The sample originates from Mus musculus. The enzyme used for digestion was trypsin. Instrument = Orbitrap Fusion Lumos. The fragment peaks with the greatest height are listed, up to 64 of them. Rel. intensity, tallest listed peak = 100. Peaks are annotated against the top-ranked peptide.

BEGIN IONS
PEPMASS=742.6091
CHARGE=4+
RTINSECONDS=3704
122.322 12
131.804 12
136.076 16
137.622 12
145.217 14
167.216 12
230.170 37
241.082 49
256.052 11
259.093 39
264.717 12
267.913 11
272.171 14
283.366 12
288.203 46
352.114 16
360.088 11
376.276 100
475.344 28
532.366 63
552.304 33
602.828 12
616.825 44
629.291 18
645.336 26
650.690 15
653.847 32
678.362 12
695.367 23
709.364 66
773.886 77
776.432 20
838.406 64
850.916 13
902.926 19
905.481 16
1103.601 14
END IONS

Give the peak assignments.
230.170 is tag ion; 241.082 is int(EE-H2O); 259.093 is int(EE); 376.276 is y1; 475.344 is y2; 532.366 is y3; 552.304 is b5 2+; 616.825 is b6 2+; 645.336 is b7 2+; 709.364 is b8 2+; 773.886 is b9 2+; 776.432 is y5; 838.406 is b10 2+; 902.926 is b11 2+; 905.481 is y6; 1103.601 is b5

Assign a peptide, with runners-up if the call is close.
(+229.16)-K(+229.16)EEEEEGQEEEEEEDEGVK(+229.16) (almost certain)

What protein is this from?
Neurofilament medium polypeptide (Nefm, P08553), residues 518 to 536.

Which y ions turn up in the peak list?
y1, y2, y3, y5 and y6.

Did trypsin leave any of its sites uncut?
1 left uncut: after K1.